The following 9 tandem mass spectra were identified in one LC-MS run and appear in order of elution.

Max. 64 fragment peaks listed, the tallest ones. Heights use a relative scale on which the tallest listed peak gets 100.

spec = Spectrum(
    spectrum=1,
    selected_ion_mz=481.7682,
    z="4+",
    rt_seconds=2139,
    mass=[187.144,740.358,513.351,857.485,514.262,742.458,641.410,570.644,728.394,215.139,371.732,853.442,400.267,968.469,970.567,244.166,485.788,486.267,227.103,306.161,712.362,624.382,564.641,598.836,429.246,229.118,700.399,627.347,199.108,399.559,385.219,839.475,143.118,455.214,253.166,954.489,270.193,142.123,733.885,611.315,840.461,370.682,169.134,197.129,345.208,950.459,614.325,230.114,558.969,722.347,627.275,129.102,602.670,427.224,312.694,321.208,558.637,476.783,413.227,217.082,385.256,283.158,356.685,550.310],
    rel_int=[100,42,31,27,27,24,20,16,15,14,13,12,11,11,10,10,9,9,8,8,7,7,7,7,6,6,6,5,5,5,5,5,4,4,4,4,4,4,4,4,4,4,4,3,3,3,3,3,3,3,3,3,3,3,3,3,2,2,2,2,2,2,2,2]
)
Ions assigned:
  244.166 y2
  400.267 y3
  513.351 y4
  641.410 y5
  321.208 y5(2+)
  742.458 y6
  371.732 y6(2+)
  857.485 y7
  429.246 y7(2+)
  970.567 y8
  485.788 y8(2+)
  550.310 y9(2+)
  598.836 y10(2+)
  399.559 y10(3+)
  570.644 y14(3+)
  215.139 b2
  728.394 b6
  413.227 b7(2+)
  954.489 b8
  129.102 y1-H2O
  624.382 y5-NH3
  312.694 y5-NH3(2+)
  839.475 y7-H2O
  840.461 y7-NH3
  476.783 y8-H2O(2+)
  712.362 y12-NH3(2+)
  197.129 b2-H2O
  187.144 a2
  700.399 a6
  199.108 int. EP-CO
  217.082 int. DT
  227.103 int. EP
  229.118 int. LD
  230.114 int. TQ
  270.193 int. IR
  385.219 int. IRD
  455.214 int. PELD
  514.262 int. IRDE
First choice: TIIRDEPELDTQLRPK
Probability: 0.99
Also possible: none
Calculated monoisotopic mass: 1923.0425 Da; Neutral mass: 1923.044 Da; Order taken from the database: T1-I2, I3-E6, P15-K16

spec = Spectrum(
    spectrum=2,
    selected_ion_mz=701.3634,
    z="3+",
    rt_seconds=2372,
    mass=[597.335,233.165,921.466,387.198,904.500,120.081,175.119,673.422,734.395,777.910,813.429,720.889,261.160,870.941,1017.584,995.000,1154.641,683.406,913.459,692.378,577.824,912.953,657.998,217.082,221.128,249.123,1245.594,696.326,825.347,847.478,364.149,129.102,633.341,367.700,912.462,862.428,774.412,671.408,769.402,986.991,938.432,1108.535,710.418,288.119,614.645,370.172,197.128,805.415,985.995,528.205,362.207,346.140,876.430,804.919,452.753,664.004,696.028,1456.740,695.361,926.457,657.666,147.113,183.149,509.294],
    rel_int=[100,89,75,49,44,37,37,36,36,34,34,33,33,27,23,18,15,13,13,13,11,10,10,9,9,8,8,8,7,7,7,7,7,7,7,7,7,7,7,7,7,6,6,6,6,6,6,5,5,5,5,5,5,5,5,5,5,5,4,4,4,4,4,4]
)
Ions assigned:
  175.119 y1
  387.198 y3
  597.335 y5
  734.395 y6
  367.700 y6(2+)
  847.478 y7
  904.500 y8
  452.753 y8(2+)
  1017.584 y9
  509.294 y9(2+)
  1154.641 y10
  577.824 y10(2+)
  692.378 y12(2+)
  720.889 y13(2+)
  777.910 y14(2+)
  813.429 y15(2+)
  870.941 y16(2+)
  921.466 y17(2+)
  614.645 y17(3+)
  995.000 y18(2+)
  261.160 b2
  362.207 b3
  370.172 y3-NH3
  633.341 y11-NH3(2+)
  769.402 y14-NH3(2+)
  804.919 y15-NH3(2+)
  862.428 y16-NH3(2+)
  912.462 y17-H2O(2+)
  912.953 y17-NH3(2+)
  985.995 y18-H2O(2+)
  233.165 a2
  695.361 p-H2O(3+)
  217.082 int. TD
  221.128 int. FT-CO
  249.123 int. FT
  288.119 int. TDA
  346.140 int. FTD-H2O
  364.149 int. FTD
  120.081 imm F
  805.415 y15-NH3(2+)+i
  913.459 y17-NH3(2+)+i
First choice: IFTDANGTQHIGLHPIPDR
Probability: 0.99
Also possible: none
Calculated monoisotopic mass: 2101.0705 Da; Neutral mass: 2101.068 Da; Order taken from the database: T8-Q9, P15-I16, P17-D18

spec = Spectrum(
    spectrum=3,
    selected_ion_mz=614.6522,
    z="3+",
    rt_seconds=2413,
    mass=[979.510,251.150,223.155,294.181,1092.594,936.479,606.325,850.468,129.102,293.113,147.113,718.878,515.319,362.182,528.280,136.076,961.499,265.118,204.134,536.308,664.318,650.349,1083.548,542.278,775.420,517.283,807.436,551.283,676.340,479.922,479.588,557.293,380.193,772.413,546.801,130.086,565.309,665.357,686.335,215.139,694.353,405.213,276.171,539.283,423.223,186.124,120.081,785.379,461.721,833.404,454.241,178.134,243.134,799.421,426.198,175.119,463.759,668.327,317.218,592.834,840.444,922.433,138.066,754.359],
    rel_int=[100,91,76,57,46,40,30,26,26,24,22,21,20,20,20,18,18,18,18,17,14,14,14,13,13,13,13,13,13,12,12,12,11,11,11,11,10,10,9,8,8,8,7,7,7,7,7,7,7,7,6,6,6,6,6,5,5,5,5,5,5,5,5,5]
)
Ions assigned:
  147.113 y1
  204.134 y2
  317.218 y3
  515.319 y5
  592.834 y11(2+)
  650.349 y12(2+)
  718.878 y13(2+)
  479.588 y13(3+)
  775.420 y14(2+)
  517.283 y14(3+)
  293.113 b2
  664.318 b11(2+)
  129.102 y1-H2O
  130.086 y1-NH3
  186.124 y2-H2O
  754.359 b13-H2O(2+)
  265.118 a2
  136.076 imm Y
  479.922 y13(3+)+i
First choice: YEIHDIEGRVDPTLGK
Probability: 0.99
Also possible: none
Calculated monoisotopic mass: 1840.9319 Da; Neutral mass: 1840.935 Da; Order taken from the database: Y1-E2, I6-D11, P12-T13

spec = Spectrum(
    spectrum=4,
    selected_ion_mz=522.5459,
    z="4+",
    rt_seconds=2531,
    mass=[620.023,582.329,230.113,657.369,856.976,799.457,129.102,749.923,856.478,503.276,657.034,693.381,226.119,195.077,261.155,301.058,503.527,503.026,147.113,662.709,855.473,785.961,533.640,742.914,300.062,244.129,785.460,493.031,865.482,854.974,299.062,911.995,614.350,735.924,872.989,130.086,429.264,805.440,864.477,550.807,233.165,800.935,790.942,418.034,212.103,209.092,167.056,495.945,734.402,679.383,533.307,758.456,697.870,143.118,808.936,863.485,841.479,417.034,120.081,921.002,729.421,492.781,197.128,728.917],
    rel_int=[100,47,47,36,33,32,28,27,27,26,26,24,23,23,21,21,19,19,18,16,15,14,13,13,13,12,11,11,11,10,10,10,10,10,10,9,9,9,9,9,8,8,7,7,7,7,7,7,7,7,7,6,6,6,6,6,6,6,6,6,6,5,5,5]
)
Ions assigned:
  147.113 y1
  261.155 y2
  429.264 y7(2+)
  550.807 y9(2+)
  742.914 y12(2+)
  799.457 y13(2+)
  533.307 y13(3+)
  872.989 y14(2+)
  582.329 y14(3+)
  620.023 y15(3+)
  662.709 y16(3+)
  230.113 b2
  864.477 b14(2+)
  129.102 y1-H2O
  130.086 y1-NH3
  244.129 y2-NH3
  734.402 y12-NH3(2+)
  790.942 y13-NH3(2+)
  212.103 b2-H2O
  855.473 b14-H2O(2+)
  120.081 imm F
First choice: TQIFIIRDQDREVLVNK
Probability: 0.99
Also possible: none
Calculated monoisotopic mass: 2086.1535 Da; Neutral mass: 2086.154 Da; Order taken from the database: I6-D8, Q9-D10, R11-L14

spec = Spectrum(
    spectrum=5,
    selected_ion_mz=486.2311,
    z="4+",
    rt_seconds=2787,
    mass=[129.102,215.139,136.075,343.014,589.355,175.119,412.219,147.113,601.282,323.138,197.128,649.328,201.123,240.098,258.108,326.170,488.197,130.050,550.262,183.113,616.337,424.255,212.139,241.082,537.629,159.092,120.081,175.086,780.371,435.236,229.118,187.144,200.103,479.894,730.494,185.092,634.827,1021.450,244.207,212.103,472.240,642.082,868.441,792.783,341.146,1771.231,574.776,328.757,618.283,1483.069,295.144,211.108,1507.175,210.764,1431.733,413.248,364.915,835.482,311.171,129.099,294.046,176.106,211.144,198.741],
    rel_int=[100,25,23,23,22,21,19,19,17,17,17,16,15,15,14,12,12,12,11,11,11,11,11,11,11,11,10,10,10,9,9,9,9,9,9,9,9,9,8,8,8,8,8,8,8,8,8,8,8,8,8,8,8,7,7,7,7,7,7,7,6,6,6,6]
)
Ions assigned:
  175.119 y1
  435.236 y3
  550.262 y4
  258.108 b2
  472.240 b4
  601.282 b5
  240.098 b2-H2O
  241.082 b2-NH3
  136.075 imm Y
First choice: EQLTEQLNC[+57.0215]YLDLM[+15.9949]R
Probability: 0.90
Also possible: none
Calculated monoisotopic mass: 1940.8972 Da; Neutral mass: 1940.895 Da; Order taken from the database: E1-Q2, L3-T4, Q6-L11, L13-M14

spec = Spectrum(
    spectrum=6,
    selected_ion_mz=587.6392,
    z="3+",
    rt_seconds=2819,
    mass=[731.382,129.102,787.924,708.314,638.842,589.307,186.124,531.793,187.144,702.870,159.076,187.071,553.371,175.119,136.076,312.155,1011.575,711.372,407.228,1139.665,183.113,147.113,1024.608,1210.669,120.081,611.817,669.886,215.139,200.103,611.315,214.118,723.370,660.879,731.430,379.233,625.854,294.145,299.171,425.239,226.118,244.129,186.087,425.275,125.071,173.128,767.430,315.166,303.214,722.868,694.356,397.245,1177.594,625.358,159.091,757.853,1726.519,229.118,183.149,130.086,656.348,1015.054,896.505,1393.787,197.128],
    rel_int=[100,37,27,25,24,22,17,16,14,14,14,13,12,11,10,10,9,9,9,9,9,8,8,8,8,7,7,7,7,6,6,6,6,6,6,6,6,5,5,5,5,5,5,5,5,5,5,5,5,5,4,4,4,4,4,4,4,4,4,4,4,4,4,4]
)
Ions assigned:
  175.119 y1
  531.793 y9(2+)
  589.307 y10(2+)
  638.842 y11(2+)
  702.870 y12(2+)
  731.382 y13(2+)
  787.924 y14(2+)
  187.071 b2
  694.356 y12-NH3(2+)
  722.868 y13-NH3(2+)
  159.076 a2
  186.087 int. GQ
  229.118 int. DI
  299.171 int. LGQ
  136.076 imm Y
  723.370 y13-NH3(2+)+i
First choice: DALGQVDIVANYNGRR
Probability: 0.90
Also possible: none
Calculated monoisotopic mass: 1759.8965 Da; Neutral mass: 1759.896 Da; Order taken from the database: D1-A2, I8-R15

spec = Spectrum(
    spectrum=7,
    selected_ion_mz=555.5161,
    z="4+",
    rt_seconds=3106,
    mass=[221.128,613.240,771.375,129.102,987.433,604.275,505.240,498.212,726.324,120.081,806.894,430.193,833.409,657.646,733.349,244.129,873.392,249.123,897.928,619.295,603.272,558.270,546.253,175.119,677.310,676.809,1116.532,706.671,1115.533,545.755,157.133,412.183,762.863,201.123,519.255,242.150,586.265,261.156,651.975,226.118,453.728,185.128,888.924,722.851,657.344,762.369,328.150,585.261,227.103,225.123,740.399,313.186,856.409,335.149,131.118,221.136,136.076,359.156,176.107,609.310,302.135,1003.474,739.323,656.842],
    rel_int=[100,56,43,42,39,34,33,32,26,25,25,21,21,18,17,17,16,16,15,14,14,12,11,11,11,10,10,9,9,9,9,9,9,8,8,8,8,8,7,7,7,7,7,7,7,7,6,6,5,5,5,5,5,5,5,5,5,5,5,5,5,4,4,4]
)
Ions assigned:
  175.119 y1
  335.149 y2
  498.212 y3
  613.240 y4
  726.324 y5
  873.392 y6
  987.433 y7
  1115.533 y8
  558.270 y8(2+)
  722.851 y11(2+)
  771.375 y12(2+)
  806.894 y13(2+)
  657.646 y16(3+)
  706.671 y17(3+)
  249.123 b2
  762.369 y12-H2O(2+)
  762.863 y12-NH3(2+)
  221.128 a2
  201.123 int. TV
  227.103 int. PE
  244.129 int. DK
  328.150 int. PET
  359.156 int. DDK
  430.193 int. DDKA
  120.081 imm F
  136.076 imm Y
  1116.532 y8+i
First choice: TFDDKAPETVKNFLDYC[+57.0215]R
Probability: 0.99
Also possible: none
Calculated monoisotopic mass: 2218.0365 Da; Neutral mass: 2218.035 Da; Order taken from the database: D3-K5, E8-V10

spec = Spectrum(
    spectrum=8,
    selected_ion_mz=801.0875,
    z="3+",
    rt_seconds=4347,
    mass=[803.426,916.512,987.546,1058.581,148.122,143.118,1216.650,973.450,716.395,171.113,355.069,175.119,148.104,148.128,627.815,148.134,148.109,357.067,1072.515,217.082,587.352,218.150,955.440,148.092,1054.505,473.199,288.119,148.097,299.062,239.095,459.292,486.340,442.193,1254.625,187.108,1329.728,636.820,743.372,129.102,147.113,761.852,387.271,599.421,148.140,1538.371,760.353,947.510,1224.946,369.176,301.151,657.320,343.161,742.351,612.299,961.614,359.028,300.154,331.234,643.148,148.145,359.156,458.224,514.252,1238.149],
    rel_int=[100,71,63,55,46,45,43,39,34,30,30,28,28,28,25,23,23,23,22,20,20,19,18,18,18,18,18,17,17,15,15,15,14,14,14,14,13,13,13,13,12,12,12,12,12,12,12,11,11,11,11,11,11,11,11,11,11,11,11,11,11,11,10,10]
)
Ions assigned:
  147.113 y1
  218.150 y2
  331.234 y3
  459.292 y4
  587.352 y5
  716.395 y6
  803.426 y7
  916.512 y8
  987.546 y9
  1058.581 y10
  1216.650 y12
  1329.728 y13
  171.113 b2
  458.224 b5
  973.450 b10
  1072.515 b11
  129.102 y1-H2O
  369.176 b4-H2O
  612.299 b7-H2O
  955.440 b10-H2O
  1054.505 b11-H2O
  1254.625 b13-H2O
  143.118 a2
  187.108 int. VS
  217.082 int. SE
  288.119 int. SEA
  300.154 int. AEV
  301.151 int. SAAA
  473.199 int. SEQQ
First choice: AVSEATAEVDVISAAALSEQQLAK
Probability: 0.99
Also possible: none
Calculated monoisotopic mass: 2400.2384 Da; Neutral mass: 2400.241 Da; Order taken from the database: A1-V2, S3-A5, T6-D10, S13-A14

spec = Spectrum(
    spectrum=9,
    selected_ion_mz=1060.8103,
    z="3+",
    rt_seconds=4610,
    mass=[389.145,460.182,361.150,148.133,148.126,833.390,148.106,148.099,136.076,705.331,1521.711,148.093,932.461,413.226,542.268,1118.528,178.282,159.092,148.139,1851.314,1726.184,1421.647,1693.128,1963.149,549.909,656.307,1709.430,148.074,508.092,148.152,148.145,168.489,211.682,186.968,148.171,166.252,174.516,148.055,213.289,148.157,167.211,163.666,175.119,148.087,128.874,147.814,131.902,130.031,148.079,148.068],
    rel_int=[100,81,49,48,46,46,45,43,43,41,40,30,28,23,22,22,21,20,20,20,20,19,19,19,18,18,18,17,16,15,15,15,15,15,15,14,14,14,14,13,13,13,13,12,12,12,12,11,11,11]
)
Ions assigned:
  175.119 y1
  413.226 y3
  542.268 y4
  705.331 y5
  833.390 y6
  932.461 y7
  1118.528 y8
  1521.711 y12
  389.145 b3
  460.182 b4
  656.307 b6-H2O
  361.150 a3
  136.076 imm Y
  159.092 imm W
First choice: [-17.0265]-QNYALTWNGGWDNGVTTSNWVQYEHTR
Probability: 0.90
Also possible: none
Calculated monoisotopic mass: 3179.4122 Da; Neutral mass: 3179.409 Da; Order taken from the database: Q1-Y3, L5-V15, T16-N19, H25-T26

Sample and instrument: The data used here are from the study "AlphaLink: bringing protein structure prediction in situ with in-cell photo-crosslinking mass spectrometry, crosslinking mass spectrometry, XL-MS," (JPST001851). The sample is from Escherichia coli. Photo-leucine labelled E. coli UV-crosslinked in cells; membrane enrichment, SDS-PAGE in-gel trypsin digestion, SCX then SEC fractionation; C18 nanoLC on Orbitrap Fusion Lumos, DDA, decision-tree HCD, Orbitrap MS2. Conditions of this sample: run type: fraction series; strain: K12; material: cells; treatment: photo-leucine labelling and in-cell UV crosslinking; dose: 0.75 mM photo-leucine; time: 22 h growth; medium: M9 minimal medium with 0.2% glucose; extract: membrane fraction, crosslinked peptides enriched by SCX and SEC; fraction: SCX20_SEC10. The enzyme used for digestion was trypsin. For these measurements the instrument was Orbitrap Fusion Lumos.